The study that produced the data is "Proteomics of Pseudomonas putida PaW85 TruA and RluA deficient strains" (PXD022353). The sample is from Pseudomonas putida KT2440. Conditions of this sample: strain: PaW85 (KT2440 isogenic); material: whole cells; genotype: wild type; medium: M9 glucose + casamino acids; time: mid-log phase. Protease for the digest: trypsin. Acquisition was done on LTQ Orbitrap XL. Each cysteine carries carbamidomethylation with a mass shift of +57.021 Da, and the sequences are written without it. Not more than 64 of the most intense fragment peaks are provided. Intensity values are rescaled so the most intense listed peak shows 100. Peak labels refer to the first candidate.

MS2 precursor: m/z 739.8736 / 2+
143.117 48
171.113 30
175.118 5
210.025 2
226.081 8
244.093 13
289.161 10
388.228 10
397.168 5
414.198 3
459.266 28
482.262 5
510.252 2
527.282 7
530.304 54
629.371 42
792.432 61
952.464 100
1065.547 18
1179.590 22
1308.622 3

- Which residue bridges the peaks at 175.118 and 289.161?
  It works out to 114.043, which fits asparagine (N) (residue mass 114.043).

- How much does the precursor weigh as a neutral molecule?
  1477.733 Da, calculated as (m/z − 1.00728) × 2.

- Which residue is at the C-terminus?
  Arginine [R].

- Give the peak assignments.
  * 175.118 = y1+
* 289.161 = y2+
* 388.228 = y3+
* 459.266 = y4+
* 530.304 = y5+
* 629.371 = y6+
* 792.432 = y7+
* 952.464 = y8+
* 1065.547 = y9+
* 1179.590 = y10+
* 1308.622 = y11+
* 171.113 = b2+
* 414.198 = b4+
* 527.282 = b5+
* 397.168 = b4-NH3+
* 510.252 = b5-NH3+
* 143.117 = a2+
* 226.081 = int EN-H2O
* 244.093 = int EN

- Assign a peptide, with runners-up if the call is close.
  1. GIENLCYVAAVNR [very strong]

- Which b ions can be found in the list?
  b2, b4 and b5.